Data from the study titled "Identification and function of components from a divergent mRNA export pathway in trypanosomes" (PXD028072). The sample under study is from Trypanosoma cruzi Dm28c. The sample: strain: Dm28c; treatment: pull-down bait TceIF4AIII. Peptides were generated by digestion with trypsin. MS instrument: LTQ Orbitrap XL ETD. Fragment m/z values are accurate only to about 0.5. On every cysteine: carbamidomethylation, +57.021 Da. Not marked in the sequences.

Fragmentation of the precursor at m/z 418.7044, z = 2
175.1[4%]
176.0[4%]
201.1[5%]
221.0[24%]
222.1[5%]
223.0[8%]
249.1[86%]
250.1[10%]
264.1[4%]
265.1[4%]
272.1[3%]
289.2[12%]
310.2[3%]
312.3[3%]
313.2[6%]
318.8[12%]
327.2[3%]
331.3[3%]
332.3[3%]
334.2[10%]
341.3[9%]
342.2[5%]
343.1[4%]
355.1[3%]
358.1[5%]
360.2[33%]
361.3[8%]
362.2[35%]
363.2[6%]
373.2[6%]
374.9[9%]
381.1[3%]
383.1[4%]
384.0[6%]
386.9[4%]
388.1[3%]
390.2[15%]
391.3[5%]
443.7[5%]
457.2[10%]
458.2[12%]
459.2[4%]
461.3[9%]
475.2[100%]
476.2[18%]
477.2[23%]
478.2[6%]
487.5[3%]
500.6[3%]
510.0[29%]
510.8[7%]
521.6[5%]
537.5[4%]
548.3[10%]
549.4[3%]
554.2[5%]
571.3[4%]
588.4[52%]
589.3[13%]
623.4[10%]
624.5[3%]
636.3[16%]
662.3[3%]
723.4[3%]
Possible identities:
1. [Gln->pyro-Glu]-QHIDANR | 0.99
Calculated mass: 835.3937 Da
Precursor mass error: +0.7 ppm
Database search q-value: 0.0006
Protein: Heterogeneous nuclear ribonucleoprotein H/F (TCDM_07178, V5BF44)
Residues: 91-97
Neutral mass: 835.394 Da
Residues whose order the peaks leave open: Q1-H2
Interpreted peaks: y_1 175.1; a_2 221.0; b_2 249.1; y_2 289.2; a_3 334.2; y_3 360.2; y_3 13C 361.3; b_3 362.2; y_4-H2O 457.2; y_4-NH3 458.2; y_4 475.2; y_4 13C 476.2; b_4 477.2; b_4 13C 478.2; b_5 548.3; b_5 13C 549.4; y_5-NH3 571.3; y_5 588.4; y_5 13C 589.3; b_6 662.3